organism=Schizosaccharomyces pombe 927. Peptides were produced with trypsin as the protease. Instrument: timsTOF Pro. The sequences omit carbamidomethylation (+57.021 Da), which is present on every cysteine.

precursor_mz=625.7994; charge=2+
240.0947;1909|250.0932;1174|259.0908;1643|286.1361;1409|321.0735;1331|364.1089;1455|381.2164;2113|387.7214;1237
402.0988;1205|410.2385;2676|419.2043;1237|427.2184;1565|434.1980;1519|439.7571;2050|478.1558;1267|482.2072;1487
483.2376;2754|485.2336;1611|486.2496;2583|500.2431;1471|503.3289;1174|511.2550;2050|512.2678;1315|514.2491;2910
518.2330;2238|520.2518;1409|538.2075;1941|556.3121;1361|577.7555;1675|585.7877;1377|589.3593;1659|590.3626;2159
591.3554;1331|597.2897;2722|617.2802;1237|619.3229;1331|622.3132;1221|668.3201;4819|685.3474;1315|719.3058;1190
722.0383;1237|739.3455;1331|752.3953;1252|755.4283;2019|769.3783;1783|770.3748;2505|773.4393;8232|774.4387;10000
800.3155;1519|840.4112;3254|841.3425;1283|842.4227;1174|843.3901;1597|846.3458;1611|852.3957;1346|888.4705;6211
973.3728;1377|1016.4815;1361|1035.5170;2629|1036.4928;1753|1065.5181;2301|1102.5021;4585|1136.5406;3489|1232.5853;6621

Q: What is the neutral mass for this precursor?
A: That works out to 1249.584 Da: (m/z − 1.00728) × 2.

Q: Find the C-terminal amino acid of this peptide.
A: Lysine, K.

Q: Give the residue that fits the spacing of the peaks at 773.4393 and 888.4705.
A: They sit 115.0312 apart, and that matches aspartate (D) (residue mass 115.0269).

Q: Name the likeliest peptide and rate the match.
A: NTM(+15.99)DPSSLEIK
Estimated confidence: 99%
Close rivals: none found

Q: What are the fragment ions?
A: 773.4393 [y7], 888.4705 [y8], 1136.5406 [y10], 1035.5170 [y9], 755.4283 [y7-H2O], 589.3593 [y5], 478.1558 [b4], 617.2802 [parent-NH3++]

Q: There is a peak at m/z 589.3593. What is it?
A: The peak at m/z 589.3593 is y5: the last 5 residues (SLEIK), charge 1+.

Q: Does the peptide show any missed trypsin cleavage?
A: The peptide contains none.

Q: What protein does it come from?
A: Decaprenyl-diphosphate synthase subunit 1 (dps1, O43091), residues 205 to 215.